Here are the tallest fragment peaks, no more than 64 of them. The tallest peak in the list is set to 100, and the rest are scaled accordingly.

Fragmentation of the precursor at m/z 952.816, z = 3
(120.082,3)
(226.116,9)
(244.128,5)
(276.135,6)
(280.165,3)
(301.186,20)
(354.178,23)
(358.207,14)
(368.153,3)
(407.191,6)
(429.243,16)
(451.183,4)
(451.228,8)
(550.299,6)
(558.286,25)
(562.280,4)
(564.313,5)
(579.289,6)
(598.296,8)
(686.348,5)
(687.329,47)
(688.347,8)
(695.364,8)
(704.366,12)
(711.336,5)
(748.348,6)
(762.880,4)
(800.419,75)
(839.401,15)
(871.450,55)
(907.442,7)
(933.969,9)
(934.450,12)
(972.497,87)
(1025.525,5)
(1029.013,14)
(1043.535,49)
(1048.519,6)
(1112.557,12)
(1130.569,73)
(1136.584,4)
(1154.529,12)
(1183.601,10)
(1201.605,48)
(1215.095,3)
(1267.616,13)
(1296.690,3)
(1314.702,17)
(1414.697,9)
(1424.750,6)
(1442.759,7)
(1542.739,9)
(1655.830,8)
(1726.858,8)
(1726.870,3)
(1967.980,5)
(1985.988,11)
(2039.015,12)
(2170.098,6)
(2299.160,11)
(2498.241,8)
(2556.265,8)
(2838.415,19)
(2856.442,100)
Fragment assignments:
y3 301.186
y4 358.207
y5 429.243
y6 558.286
y7 687.329
y8 800.419
y9 871.450
y10 972.497
y11 1043.535
y12 1130.569
y13 1201.605
y14 1314.702
y15 1442.759
b2 244.128
b3 407.191
b6 704.366
b10 1154.529
b11 1267.616
b12 1414.697
b13 1542.739
b14 1655.830
b15 1726.870
b16^2+ 907.442
b18 1985.988
b19^2+ 1029.013
b20 2170.098
b21 2299.160
b24 2556.265
y11-H2O 1025.525
y12-H2O 1112.557
y13-H2O 1183.601
y14-H2O 1296.690
y15-H2O 1424.750
b2-H2O 226.116
b6-H2O 686.348
b13-H2O^2+ 762.880
b17-H2O^2+ 933.969
b17-NH3^2+ 934.450
b18-H2O 1967.980
b19-H2O 2039.015
precursor 2856.442
internal FQ 276.135
internal TYAD 451.183
Imm-F 120.082
Best candidate: DKYPSITYADLFQLASATAIEEAGGPK (99%)
Mods: none
Elemental formula: C129H198N30O43
Intensity explained: 85%
Bond coverage: 18 of 26
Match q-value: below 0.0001
Residues whose order the peaks leave open: D1-K2, P4-I6, T7-D10, G25-K27

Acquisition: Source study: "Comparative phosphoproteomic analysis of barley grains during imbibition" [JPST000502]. Protein cleavage by trypsin. Measurements were performed with TripleTOF 5600 as the instrument.